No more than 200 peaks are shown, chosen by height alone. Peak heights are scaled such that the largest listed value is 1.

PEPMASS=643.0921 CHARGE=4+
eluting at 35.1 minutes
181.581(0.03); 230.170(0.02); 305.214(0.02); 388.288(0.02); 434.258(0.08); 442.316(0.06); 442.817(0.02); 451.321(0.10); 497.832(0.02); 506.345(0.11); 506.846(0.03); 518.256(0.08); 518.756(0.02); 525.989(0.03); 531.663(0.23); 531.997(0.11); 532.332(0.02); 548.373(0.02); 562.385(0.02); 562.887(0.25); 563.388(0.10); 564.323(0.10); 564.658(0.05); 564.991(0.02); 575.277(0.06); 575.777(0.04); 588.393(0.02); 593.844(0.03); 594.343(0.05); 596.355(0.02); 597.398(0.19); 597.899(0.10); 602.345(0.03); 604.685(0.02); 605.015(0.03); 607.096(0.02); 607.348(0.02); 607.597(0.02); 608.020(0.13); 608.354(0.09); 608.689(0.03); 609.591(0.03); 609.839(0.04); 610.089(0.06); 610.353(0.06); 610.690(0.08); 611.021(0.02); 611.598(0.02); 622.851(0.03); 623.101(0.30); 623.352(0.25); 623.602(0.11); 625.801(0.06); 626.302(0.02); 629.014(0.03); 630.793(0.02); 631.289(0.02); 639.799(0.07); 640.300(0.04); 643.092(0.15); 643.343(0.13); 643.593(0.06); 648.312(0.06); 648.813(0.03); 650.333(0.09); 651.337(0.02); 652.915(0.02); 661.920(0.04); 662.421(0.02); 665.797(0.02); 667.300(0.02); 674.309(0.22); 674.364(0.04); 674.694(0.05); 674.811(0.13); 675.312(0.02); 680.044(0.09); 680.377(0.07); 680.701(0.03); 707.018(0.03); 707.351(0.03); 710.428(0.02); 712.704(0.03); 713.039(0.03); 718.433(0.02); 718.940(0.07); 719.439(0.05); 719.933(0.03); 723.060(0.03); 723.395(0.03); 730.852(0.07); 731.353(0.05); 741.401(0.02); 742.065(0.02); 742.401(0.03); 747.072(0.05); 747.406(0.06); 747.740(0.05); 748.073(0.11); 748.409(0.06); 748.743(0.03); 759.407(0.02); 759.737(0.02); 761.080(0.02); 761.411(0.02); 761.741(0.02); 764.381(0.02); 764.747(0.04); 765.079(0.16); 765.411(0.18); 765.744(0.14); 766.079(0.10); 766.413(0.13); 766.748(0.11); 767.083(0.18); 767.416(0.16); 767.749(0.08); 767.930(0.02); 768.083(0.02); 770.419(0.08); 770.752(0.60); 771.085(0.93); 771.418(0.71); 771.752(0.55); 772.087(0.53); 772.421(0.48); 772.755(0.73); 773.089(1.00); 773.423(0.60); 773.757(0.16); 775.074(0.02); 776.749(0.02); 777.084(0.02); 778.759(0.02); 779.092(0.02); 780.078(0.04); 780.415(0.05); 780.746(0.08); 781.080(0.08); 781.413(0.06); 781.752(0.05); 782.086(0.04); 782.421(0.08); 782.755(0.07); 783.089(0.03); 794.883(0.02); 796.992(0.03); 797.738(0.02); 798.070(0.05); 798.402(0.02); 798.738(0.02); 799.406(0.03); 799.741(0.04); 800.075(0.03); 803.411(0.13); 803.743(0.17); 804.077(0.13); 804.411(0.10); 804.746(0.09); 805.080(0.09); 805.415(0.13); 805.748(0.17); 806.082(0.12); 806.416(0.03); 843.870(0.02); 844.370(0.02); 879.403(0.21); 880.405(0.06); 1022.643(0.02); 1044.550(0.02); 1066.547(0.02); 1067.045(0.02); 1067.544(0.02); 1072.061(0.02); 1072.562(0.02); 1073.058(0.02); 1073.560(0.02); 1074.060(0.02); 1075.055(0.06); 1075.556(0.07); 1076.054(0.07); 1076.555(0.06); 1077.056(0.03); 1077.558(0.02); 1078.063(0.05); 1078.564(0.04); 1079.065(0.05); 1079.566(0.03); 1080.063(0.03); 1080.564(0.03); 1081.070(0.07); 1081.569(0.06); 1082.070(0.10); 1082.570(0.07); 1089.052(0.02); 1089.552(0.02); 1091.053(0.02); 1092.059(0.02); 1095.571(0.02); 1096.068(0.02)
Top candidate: [TMTpro]-ESENDRNES[Phospho]IQK[TMTpro]K[TMTpro]
Confidence: 0.99
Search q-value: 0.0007
From protein: Metacaspase-2 (MCA2, Q8IL84)
Position in protein: 50-62
Species: Plasmodium falciparum
Measured neutral mass: 2568.339 Da
Order taken from the database: S2-E3
Explained peaks: [(451.321, "y1+"), (442.316, "y2++"), (506.345, "y3++"), (562.887, "y4++"), (767.930, "y7++"), (564.323, "y8+++"), (712.704, "y12+++"), (434.258, "b1+"), (650.333, "b3+"), (764.381, "b4+"), (879.403, "b5+"), (518.256, "b6++"), (575.277, "b7++"), (639.799, "b8++"), (843.870, "b11++"), (707.018, "b12+++"), (497.832, "y3-NH3++"), (597.398, "y5-H3PO4++"), (661.920, "y6-H3PO4++"), (718.940, "y7-H3PO4++"), (796.992, "y8-H3PO4++"), (630.793, "b8-H2O++"), (674.309, "b9-H3PO4++"), (730.852, "b10-H3PO4++"), (794.883, "b11-H3PO4++"), (643.092, "p++++"), (305.214, "cleaved tag"), (442.817, "y2++ M+1"), (506.846, "y3++ M+1"), (518.756, "b6++ M+1"), (563.388, "y4++ M+1"), (564.658, "y8+++ M+1"), (564.991, "y8+++ M+2"), (575.777, "b7++ M+1"), (597.899, "y5-H3PO4++ M+1"), (631.289, "b8-H2O++ M+1"), (640.300, "b8++ M+1"), (643.343, "p++++ M+1"), (643.593, "p++++ M+2"), (651.337, "b3+ M+1"), (662.421, "y6-H3PO4++ M+1"), (674.811, "b9-H3PO4++ M+1"), (675.312, "b9-H3PO4++ M+2"), (707.351, "b12+++ M+1"), (713.039, "y12+++ M+1"), (719.439, "y7-H3PO4++ M+1"), (731.353, "b10-H3PO4++ M+1"), (844.370, "b11++ M+1"), (880.405, "b5+ M+1")]

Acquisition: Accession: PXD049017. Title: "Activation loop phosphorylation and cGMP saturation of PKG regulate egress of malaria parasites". Taxonomy: Plasmodium falciparum 3D7. Experimental condition: strain: 3D7; material: schizonts; treatment: compound 2 for 2 h then washout for 15 min; extract: phosphopeptides (SMOAC TiO2 and Fe-NTA), high pH reversed-phase fraction; tmt mix: PKG-GFP control, pkg T695A and pkg T695E lines (rapamycin treated), 3 biological x 2 technical replicates; fraction: 4. The proteins underwent trypsin digestion. Measured on Orbitrap Eclipse (CID).